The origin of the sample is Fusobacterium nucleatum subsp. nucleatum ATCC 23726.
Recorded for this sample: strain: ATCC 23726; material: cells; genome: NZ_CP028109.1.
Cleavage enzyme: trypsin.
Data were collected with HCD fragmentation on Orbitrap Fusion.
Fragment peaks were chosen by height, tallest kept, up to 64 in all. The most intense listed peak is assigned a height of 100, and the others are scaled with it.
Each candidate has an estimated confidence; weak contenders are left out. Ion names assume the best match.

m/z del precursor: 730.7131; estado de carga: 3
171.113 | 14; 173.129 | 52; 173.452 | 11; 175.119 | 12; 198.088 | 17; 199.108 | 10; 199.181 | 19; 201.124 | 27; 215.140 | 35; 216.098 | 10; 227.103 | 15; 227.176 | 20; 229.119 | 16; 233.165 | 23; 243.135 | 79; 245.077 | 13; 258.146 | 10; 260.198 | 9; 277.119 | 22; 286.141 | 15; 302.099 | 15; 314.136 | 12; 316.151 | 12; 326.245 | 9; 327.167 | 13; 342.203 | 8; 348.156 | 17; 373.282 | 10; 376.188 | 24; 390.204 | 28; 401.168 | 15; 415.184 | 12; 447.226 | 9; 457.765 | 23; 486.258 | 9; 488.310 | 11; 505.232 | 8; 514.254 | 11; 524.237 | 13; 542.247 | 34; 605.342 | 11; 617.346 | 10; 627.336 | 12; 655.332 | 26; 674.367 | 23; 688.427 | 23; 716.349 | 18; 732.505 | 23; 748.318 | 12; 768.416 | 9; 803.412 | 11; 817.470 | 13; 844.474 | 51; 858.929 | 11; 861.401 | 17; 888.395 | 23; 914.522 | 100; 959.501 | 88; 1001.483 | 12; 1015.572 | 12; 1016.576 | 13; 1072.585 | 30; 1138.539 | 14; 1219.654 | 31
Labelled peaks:
260.198  y(2)
373.282  y(3)
488.310  y(4)
688.427  y(6)
817.470  y(7)
914.522  y(8)
457.765  y(8) 2+
1015.572  y(9)
171.113  b(2)
286.141  b(3)
415.184  b(4)
514.254  b(5)
861.401  b(8)
258.146  a(3)
486.258  a(5)
302.099  internal-GDE
314.136  internal-PES
316.151  internal-SLD
342.203  internal-LDL
348.156  internal-FEA
376.188  internal-EVF
401.168  internal-GDEV
447.226  internal-VFEA
505.232  internal-EVFE
542.247  internal-PESLD
655.332  internal-PESLDL
1016.576  y(9) M+1
Interpretation: IGDEVFEAVNTTPESLDLIK - almost certain
PTMs: none | Elemental formula: C97H156N22O35 | Calculated mass: 2189.1103 Da | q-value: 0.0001 | Protein: UDP-N-acetylmuramoyl-L-alanyl-D-glutamate--2,6-diaminopimelate ligase (murE, D5RBF3) | Location: 138-157 | Organism: Fusobacterium nucleatum | Observed mass: 2189.117 Da
Further peaks fit a co-eluting peptide: IEFIDIGGPTMLR, 2+, precursor 731.39. Ions: y(1) 175.119, b(2) 243.135, b(3) 390.204, y(5) 617.346, y(6) 674.367, y(8) 844.474, y(9) 959.501, y(10) 1072.585, y(11) 1219.654